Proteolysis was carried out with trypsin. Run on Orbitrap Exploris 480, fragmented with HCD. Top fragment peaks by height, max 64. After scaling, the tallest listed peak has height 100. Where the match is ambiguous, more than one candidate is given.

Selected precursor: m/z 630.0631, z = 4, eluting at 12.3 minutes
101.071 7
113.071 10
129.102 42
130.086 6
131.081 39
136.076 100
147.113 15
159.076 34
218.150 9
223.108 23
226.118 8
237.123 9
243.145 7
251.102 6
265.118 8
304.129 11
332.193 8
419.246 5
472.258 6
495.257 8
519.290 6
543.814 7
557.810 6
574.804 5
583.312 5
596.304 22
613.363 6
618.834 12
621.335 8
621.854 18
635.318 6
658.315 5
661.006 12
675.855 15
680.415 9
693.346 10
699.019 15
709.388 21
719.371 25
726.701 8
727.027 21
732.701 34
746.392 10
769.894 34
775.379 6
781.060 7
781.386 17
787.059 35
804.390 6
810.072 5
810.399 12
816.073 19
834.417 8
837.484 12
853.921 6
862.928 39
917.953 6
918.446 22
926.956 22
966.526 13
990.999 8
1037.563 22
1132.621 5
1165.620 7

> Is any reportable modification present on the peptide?
Negative.

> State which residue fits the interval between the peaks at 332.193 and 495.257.
The residue mass of tyrosine (Y) is 163.063, which matches the gap of 163.064.

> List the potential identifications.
{"ASYTNKQGETSNAQAEKITYNAK": "99%"}

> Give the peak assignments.
imm(Q) 101.071
y1-H2O 129.102
y1-NH3 130.086
a2 131.081
imm(Y) 136.076
y1 147.113
b2 159.076
y2 218.150
internal SY-CO 223.108
internal YT-CO 237.123
internal NK 243.145
internal SY 251.102
internal YT 265.118
b3-H2O 304.129
y3 332.193
y7(2+) 419.246
y4 495.257
y9(2+) 519.290
y10-NH3(2+) 574.804
y10(2+) 583.312
y5 596.304
y11(2+) 618.834
y18(3+) 661.006
y12(2+) 675.855
y19(3+) 699.019
y6 709.388
y13(2+) 719.371
y20(3+) 732.701
y14(2+) 769.894
b7-H2O 775.379
y21(3+) 787.059
y22(3+) 816.073
y15(2+) 834.417
y7 837.484
y16-H2O(2+) 853.921
y16(2+) 862.928
y17-H2O(2+) 917.953
y17-NH3(2+) 918.446
y17(2+) 926.956
y8 966.526
y18(2+) 990.999
y9 1037.563
y10 1165.620

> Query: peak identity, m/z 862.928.
At m/z 862.928: y16(2+), corresponding to the last 16 residues (GETSNAQAEKITYNAK), charge 2+.

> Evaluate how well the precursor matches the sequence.
The computed m/z is 630.0609; the error is therefore +3.6 ppm.